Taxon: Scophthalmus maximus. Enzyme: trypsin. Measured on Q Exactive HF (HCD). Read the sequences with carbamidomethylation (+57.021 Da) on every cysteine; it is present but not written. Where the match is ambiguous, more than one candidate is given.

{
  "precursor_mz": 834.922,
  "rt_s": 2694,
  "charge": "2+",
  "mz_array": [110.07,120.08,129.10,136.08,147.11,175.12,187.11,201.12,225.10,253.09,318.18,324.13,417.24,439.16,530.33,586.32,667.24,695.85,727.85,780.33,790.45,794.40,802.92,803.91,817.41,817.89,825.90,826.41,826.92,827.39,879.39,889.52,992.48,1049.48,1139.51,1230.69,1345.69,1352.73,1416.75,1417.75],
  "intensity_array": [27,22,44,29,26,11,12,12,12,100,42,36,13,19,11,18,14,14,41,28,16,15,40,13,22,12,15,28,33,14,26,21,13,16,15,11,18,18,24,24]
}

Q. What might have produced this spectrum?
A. DHADNNIVIM[Oxidation]LVGNK - confident

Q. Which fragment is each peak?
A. 110.07 (imm H); 129.10 (y1-H2O); 147.11 (y1); 225.10 (a2); 253.09 (b2); 318.18 (y3); 324.13 (b3); 417.24 (y4); 439.16 (b4); 530.33 (y5); 667.24 (b6); 780.33 (b7); 790.45 (y7); 802.92 (p-CH4SO++); 826.41 (p-NH3++); 826.92 (p-NH3++ M+1); 879.39 (b8); 889.52 (y8); 992.48 (b9); 1139.51 (b10); 1230.69 (y11); 1416.75 (y13); 1417.75 (y13 M+1)

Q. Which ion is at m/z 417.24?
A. Ion: y4. m/z: 417.24. Corresponds to the last 4 residues (VGNK), charge 1+.

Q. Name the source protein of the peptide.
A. small monomeric GTPase (F2P81_005851, A0A6A4TBT5), residues 111 to 125; number of other genes with the same peptide: 4.